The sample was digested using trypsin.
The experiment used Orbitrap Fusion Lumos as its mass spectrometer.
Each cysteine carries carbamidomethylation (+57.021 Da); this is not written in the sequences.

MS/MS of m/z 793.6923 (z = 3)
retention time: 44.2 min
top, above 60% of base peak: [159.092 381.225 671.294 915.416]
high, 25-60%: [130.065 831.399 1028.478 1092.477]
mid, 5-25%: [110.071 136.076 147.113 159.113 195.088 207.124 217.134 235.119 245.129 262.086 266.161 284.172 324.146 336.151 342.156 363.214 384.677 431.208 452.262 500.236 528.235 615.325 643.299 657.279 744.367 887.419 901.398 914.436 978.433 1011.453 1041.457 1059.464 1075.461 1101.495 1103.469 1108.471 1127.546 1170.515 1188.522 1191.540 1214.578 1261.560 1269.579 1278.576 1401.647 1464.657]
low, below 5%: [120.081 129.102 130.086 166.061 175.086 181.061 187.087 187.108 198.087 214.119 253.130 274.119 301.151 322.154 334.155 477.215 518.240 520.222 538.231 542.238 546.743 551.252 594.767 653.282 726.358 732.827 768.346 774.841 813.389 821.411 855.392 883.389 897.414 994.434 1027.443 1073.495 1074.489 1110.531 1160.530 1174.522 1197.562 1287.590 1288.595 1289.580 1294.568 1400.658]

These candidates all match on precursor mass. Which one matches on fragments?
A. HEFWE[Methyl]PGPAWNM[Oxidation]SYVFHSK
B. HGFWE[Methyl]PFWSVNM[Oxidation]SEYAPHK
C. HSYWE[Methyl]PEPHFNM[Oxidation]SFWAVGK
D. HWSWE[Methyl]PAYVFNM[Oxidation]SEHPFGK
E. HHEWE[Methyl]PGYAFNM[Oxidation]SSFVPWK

B fits best. How many b and y ions match? 2 for A, 29 for B, 1 for C, 4 for D and 1 for E.

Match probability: 90%
Marked peaks:
  110.071 immonium H
  120.081 immonium F
  129.102 y1-H2O+
  130.086 y1-NH3+
  136.076 immonium Y
  147.113 y1+
  159.092 immonium W
  159.113 int. SV-CO
  187.108 int. SV
  195.088 b2+
  207.124 int. PH-CO
  214.119 int. VN
  217.134 int. PF-CO
  235.119 int. PH
  245.129 int. PF
  262.086 int. NM[Oxidation]
  266.161 y2-H2O+
  274.119 int. WS
  284.172 y2+
  301.151 int. SVN
  324.146 b3-H2O+
  334.155 int. FW
  336.151 b5++
  342.156 b3+
  363.214 y3-H2O+
  381.225 y3+
  384.677 b6++
  431.208 int. PFW
  452.262 y4+
  477.215 int. FWE[Methyl]
  518.240 int. PFWS
  528.235 b4+
  538.231 y9-NH3++
  546.743 y9++
  551.252 b8++
  594.767 b9++
  615.325 y5+
  643.299 a5+
  653.282 b5-H2O+
  671.294 b5+
  726.358 y6-H2O+
  732.827 y12++
  744.367 y6+
  768.346 b6+
  774.841 b12++
  813.389 y7-H2O+
  831.399 y7+
  887.419 a7+
  914.436 y8-CH4SO+
  915.416 b7+
  978.433 y8+
  1028.478 y9-CH4SO+
  1073.495 a8+
  1074.489 a8+ isotope
  1075.461 y9-NH3+
  1092.477 y9+
  1101.495 b8+
  1108.471 b18-NH3++
  1127.546 y10-CH4SO+
  1160.530 a9+
  1170.515 b9-H2O+
  1174.522 y10-NH3+
  1188.522 b9+
  1191.540 y10+
  1214.578 y11-CH4SO+
  1261.560 y11-NH3+
  1269.579 b10-H2O+
  1278.576 y11+
  1287.590 b10+
  1288.595 b10+ isotope
  1400.658 y12-CH4SO+
  1401.647 b11+
  1464.657 y12+